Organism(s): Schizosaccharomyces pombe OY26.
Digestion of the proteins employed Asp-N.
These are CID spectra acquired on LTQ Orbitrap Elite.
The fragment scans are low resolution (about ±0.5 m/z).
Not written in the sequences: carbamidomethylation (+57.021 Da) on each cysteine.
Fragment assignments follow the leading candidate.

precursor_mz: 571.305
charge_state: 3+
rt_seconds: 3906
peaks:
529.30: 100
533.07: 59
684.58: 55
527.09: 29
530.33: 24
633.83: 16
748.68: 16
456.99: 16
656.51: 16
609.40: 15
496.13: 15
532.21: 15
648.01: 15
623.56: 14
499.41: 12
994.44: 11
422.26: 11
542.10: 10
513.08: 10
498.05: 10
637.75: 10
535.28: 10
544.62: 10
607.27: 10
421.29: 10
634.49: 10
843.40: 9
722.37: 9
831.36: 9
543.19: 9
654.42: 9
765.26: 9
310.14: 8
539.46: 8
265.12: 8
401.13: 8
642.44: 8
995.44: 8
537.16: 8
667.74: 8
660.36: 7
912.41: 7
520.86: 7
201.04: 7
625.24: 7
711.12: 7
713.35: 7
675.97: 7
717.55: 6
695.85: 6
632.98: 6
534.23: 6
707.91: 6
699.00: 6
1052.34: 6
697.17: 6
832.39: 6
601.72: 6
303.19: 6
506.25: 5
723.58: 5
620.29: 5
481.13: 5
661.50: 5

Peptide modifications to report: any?
No modifications to list.

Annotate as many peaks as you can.
265.12 y4++
303.19 y2+
422.26 y8++
496.13 y9++
499.41 y13+++
529.30 y4+
530.33 y4+ isotope
533.07 y14+++
609.40 b5+
633.83 y11++
642.44 y5+
684.58 y12++
722.37 b6+
748.68 y13++
843.40 y8+

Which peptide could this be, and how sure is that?
1. DTKTYLFGGSIPERK (confident, 99%)